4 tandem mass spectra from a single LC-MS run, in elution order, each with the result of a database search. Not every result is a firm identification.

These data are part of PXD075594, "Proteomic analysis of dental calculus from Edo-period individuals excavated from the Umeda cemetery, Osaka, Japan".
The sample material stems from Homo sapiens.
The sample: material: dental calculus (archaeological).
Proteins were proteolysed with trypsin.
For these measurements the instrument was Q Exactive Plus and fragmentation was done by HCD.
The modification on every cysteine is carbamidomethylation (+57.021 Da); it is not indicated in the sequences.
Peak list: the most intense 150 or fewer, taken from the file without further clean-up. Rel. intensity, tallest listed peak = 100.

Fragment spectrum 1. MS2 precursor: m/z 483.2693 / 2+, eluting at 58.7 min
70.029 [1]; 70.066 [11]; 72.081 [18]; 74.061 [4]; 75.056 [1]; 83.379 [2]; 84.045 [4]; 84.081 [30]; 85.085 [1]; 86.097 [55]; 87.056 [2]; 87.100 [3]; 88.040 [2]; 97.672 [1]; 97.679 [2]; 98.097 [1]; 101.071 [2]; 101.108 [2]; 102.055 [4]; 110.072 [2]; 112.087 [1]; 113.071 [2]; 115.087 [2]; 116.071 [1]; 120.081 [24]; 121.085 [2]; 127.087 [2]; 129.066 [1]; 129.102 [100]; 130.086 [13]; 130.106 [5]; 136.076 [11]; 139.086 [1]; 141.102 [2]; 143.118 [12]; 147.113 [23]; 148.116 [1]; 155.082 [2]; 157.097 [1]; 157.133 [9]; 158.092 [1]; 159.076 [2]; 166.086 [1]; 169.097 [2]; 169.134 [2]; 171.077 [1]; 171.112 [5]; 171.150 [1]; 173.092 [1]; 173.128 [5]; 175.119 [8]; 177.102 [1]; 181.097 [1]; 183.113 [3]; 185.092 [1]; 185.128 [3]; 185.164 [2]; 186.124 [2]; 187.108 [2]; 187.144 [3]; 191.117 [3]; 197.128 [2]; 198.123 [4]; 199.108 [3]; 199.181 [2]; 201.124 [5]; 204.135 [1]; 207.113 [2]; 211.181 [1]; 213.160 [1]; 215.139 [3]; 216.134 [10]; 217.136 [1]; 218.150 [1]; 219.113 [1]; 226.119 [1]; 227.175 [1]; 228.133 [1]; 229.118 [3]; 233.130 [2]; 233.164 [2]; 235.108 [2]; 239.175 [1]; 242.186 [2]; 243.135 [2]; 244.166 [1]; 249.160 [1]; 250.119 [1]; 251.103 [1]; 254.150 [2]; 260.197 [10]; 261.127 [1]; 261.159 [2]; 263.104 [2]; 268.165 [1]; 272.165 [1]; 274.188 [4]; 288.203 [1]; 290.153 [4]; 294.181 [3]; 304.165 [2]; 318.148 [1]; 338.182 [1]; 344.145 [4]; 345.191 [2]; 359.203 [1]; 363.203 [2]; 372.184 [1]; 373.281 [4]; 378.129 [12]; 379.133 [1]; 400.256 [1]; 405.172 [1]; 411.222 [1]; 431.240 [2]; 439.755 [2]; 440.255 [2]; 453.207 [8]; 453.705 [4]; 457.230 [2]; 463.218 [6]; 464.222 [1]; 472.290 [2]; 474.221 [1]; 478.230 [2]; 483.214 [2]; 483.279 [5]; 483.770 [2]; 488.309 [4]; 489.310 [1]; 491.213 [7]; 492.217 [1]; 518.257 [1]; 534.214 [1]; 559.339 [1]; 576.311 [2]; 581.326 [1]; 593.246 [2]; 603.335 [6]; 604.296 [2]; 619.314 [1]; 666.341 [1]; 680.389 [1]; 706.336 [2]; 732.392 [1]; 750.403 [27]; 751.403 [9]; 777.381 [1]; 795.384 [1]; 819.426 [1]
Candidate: SKFDDLLK
How sure: 99%
Runners-up: -
Error: +1.1 ppm
Source protein: Protein LEG1 homolog (LEG1, Q6P5S2)
Taxon: Homo sapiens
Peak assignments: 84.081 K-NH3 immonium | 85.085 K-NH3 immonium isotope | 86.097 L/I immonium | 87.100 L/I immonium isotope | 88.040 D immonium | 101.108 K immonium | 120.081 F immonium | 121.085 F immonium isotope | 129.102 y1-H2O | 130.086 y1-NH3 | 130.106 y1-H2O isotope | 147.113 y1 | 148.116 y1 isotope | 198.123 b2-H2O | 199.108 b2-NH3 | 216.134 b2 | 217.136 b2 isotope | 242.186 y2-H2O | 260.197 y2 | 344.145 int. DDL | 345.191 b3-H2O | 363.203 b3 | 373.281 y3 | 378.129 int. FDD | 379.133 int. FDD isotope | 431.240 y7-NH3 2+ | 439.755 y7 2+ | 440.255 y7 2+ isotope | 457.230 int. DDLL | 478.230 b4 | 488.309 y4 | 489.310 y4 isotope | 491.213 int. FDDL | 492.217 int. FDDL isotope | 603.335 y5 | 706.336 b6 | 732.392 y6-H2O | 750.403 y6 | 751.403 y6 isotope | 819.426 b7

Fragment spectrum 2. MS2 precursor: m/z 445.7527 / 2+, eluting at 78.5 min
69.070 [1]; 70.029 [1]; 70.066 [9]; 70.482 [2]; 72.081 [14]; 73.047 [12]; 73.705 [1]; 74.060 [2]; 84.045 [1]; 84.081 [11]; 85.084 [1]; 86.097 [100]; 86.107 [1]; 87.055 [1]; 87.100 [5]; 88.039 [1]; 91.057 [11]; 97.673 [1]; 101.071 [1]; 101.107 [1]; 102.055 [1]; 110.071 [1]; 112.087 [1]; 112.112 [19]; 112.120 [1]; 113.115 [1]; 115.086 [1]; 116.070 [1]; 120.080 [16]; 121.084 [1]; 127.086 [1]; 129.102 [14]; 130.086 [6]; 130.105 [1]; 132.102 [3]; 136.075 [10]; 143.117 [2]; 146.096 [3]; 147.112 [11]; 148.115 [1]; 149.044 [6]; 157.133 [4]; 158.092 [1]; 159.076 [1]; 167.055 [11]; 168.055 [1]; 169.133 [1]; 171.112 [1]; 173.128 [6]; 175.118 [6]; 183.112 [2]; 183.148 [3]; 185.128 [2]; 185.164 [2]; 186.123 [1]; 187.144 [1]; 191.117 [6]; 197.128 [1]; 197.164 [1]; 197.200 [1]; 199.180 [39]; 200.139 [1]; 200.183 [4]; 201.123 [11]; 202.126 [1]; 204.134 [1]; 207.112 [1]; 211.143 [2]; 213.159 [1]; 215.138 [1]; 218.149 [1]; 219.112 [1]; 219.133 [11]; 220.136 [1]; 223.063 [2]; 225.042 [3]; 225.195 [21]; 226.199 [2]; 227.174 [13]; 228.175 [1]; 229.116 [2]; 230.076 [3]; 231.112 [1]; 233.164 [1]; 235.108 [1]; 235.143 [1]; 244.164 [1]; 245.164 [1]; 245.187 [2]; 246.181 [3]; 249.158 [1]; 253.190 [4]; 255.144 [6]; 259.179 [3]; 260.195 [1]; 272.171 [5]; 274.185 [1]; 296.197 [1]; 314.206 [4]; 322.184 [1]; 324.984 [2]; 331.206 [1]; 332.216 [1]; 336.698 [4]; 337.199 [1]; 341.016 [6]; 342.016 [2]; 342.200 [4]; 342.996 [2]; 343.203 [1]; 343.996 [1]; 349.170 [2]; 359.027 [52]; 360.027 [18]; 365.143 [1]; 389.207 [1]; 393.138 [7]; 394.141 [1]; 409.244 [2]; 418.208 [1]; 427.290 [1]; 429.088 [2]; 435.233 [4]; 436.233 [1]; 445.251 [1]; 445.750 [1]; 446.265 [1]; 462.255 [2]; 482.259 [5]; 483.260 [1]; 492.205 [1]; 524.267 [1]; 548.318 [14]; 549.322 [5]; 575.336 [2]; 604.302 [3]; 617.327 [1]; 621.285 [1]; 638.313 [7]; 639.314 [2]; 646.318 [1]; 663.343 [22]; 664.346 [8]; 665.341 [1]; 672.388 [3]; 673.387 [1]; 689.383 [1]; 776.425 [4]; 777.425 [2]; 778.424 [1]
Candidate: (+26)-LINDYVK
How sure: 25%
Runners-up: none of these (75%)
Peak assignments: 72.081 V immonium | 84.081 K-NH3 immonium | 85.084 K-NH3 immonium isotope | 86.097 L/I immonium | 87.055 N immonium | 87.100 L/I immonium isotope | 88.039 D immonium | 101.107 K immonium | 112.112 a1 | 113.115 a1 isotope | 129.102 y1-H2O | 130.086 y1-NH3 | 130.105 y1-H2O isotope | 136.075 Y immonium | 147.112 y1 | 148.115 y1 isotope | 225.195 a2 | 226.199 a2 isotope | 246.181 y2 | 253.190 b2 | 393.138 int. NDY | 394.141 int. NDY isotope | 409.244 y3 | 445.750 p 2+ | 482.259 b4 | 483.260 b4 isotope | 492.205 int. NDYV | 524.267 y4 | 621.285 y5-NH3 | 638.313 y5 | 639.314 y5 isotope

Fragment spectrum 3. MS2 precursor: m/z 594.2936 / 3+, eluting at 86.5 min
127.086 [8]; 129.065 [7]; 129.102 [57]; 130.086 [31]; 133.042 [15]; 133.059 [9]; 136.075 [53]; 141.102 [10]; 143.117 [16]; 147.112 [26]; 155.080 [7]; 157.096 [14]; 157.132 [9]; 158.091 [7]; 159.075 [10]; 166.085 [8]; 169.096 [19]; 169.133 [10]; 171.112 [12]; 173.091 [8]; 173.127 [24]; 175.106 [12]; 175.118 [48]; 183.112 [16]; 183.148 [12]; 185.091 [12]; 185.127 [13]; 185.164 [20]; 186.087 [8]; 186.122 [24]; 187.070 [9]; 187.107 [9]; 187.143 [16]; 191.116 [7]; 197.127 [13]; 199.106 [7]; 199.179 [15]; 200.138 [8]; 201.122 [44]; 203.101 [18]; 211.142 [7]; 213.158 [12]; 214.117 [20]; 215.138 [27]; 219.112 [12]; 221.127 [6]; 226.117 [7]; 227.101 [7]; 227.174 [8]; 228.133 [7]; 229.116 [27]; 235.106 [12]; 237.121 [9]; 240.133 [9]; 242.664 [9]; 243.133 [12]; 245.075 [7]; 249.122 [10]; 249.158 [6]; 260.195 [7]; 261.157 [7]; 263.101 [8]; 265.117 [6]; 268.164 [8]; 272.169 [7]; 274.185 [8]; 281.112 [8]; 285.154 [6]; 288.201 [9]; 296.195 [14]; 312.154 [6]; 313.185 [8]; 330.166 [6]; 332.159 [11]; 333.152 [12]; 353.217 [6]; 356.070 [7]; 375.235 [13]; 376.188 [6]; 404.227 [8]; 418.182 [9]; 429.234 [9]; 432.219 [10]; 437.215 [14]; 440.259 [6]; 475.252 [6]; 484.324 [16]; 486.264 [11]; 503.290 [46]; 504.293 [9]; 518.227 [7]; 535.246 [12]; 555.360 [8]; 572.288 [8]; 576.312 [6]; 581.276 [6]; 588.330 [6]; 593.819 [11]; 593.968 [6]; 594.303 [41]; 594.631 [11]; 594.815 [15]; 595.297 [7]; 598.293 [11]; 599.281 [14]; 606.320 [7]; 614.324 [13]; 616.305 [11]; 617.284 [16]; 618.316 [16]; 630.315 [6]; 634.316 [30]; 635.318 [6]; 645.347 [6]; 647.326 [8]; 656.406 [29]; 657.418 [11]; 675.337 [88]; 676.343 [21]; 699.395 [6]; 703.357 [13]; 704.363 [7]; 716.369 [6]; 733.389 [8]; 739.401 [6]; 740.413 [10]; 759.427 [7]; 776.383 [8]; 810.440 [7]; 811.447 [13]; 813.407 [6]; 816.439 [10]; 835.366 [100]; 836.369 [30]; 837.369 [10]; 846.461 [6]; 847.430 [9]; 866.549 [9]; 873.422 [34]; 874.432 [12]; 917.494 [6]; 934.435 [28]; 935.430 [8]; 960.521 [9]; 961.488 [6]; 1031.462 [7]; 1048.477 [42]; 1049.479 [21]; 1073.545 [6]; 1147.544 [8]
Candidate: TTFANVVNVCGN(deam)QSIR
How sure: 98%
Runners-up: -
Error: +0.9 ppm
Source protein: Eosinophil cationic protein (RNASE3, P12724)
Taxon: Homo sapiens
Peak assignments: 133.042 C(cam) immonium | 158.091 y1-NH3 | 175.106 a2 | 175.118 y1 | 185.091 b2-H2O | 203.101 b2 | 285.154 int. ANV | 288.201 y2 | 313.185 int. NVV | 332.159 b3-H2O | 333.152 int. FAN | 375.235 y3 | 418.182 y7 2+ | 432.219 int. FANV | 486.264 y4-NH3 | 503.290 y4 | 504.293 y4 isotope | 535.246 b5 | 606.320 a6 | 616.305 b6-H2O | 617.284 b6-NH3 | 618.316 y5 | 634.316 b6 | 635.318 b6 isotope | 675.337 y6 | 676.343 y6 isotope | 733.389 b7 | 835.366 y7 | 836.369 y7 isotope | 837.369 y7 2nd isotope | 847.430 b8 | 934.435 y8 | 935.430 y8 isotope | 1048.477 y9 | 1049.479 y9 isotope | 1147.544 y10

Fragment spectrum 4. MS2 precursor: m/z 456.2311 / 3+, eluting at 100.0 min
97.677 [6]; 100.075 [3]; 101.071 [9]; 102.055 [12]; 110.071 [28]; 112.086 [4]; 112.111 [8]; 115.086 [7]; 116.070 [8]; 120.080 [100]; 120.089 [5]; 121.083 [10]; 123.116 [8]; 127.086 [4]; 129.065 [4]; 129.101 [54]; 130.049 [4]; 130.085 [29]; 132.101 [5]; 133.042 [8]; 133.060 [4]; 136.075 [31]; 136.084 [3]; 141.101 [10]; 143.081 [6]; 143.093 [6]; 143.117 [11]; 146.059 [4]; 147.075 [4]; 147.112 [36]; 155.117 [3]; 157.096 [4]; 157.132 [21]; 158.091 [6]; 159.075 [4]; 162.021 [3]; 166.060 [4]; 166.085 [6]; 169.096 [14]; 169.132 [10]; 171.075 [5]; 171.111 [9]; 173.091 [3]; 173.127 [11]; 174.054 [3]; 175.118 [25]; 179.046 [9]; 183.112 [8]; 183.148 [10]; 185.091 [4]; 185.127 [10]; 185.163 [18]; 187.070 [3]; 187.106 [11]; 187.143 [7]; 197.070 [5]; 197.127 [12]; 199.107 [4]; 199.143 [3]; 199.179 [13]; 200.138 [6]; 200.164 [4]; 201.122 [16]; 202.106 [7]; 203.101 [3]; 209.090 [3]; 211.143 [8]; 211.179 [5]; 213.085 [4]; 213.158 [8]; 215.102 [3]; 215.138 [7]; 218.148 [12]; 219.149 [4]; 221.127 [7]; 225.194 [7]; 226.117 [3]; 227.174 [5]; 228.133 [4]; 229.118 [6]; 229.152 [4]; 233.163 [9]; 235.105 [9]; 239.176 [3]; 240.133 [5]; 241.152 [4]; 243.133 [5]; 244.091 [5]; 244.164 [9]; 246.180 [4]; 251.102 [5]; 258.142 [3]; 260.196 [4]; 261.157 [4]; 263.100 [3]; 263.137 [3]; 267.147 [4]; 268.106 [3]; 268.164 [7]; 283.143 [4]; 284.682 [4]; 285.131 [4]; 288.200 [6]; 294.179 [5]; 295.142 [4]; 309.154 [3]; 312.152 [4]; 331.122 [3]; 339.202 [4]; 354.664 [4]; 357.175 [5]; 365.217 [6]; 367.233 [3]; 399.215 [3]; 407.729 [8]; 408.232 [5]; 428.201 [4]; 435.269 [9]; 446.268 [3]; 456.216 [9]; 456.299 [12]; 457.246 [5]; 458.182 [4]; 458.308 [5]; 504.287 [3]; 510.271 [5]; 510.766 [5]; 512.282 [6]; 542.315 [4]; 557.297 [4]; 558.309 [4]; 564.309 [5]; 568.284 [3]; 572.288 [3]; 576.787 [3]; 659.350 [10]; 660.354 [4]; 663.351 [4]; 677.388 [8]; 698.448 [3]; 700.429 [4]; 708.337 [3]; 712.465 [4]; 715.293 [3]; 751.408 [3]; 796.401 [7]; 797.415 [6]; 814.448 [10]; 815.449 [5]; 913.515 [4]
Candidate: (+26)-TSDQIHFFFAK
How sure: 80%
Runners-up: none of these (20%)
Peak assignments: 100.075 a1 | 101.071 Q immonium | 110.071 H immonium | 120.080 F immonium | 121.083 F immonium isotope | 129.101 y1-H2O | 130.085 y1-NH3 | 147.112 y1 | 183.112 y3 2+ | 187.106 a2 | 200.138 y2-H2O | 201.122 y2-NH3 | 215.102 b2 | 218.148 y2 | 331.122 int. SDQ | 354.664 b6 2+ | 357.175 int. DQI | 365.217 y3 | 428.201 b7 2+ | 458.182 b4 | 510.766 y8-NH3 2+ | 512.282 y4 | 568.284 y9-NH3 2+ | 576.787 y9 2+ | 659.350 y5 | 660.354 y5 isotope | 708.337 b6 | 796.401 y6